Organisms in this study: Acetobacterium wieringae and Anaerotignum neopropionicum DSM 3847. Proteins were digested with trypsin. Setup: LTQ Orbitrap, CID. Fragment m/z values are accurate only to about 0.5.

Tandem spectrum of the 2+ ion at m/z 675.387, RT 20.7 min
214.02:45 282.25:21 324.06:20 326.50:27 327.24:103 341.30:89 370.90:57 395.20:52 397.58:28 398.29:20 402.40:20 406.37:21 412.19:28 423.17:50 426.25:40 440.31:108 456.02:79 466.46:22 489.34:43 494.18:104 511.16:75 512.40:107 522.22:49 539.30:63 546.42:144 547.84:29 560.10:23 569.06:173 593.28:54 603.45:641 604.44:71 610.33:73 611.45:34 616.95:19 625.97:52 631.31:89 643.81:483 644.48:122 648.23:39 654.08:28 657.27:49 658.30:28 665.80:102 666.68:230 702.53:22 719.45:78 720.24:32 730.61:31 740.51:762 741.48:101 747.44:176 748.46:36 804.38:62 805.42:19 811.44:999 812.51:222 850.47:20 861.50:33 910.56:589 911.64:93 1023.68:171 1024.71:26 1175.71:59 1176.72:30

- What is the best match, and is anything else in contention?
  * VNLLVAHGGSNIR - firm

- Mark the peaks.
  811.44,y8
740.51,y7
603.45,y6
910.56,y9
666.68,parent-H2O++
812.51,y8 iso1
747.44,b7
569.06,y11++
1023.68,y10
546.42,y5
440.31,b4
512.40,y10++
327.24,b3
741.48,y7 iso1
911.64,y9 iso1
456.02,y9++
610.33,b6
604.44,y6 iso1
539.30,b5
804.38,b8
1175.71,b12
370.90,y7++
593.28,b6-NH3
625.97,y12++
423.17,b4-NH3
214.02,b2
489.34,y4
748.46,b7 iso1
611.45,b6 iso1
861.50,b9
730.61,b7-NH3
1176.72,b12 iso1
1024.71,y10 iso1
406.37,y8++
402.40,y3
805.42,b8 iso1

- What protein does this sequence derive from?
  [FeFe] hydrogenase, group A (LNN31_04065, A0ABY6HGH6, Acetobacterium wieringae), residues 468 to 480; it is shared, with other genes numbering 2.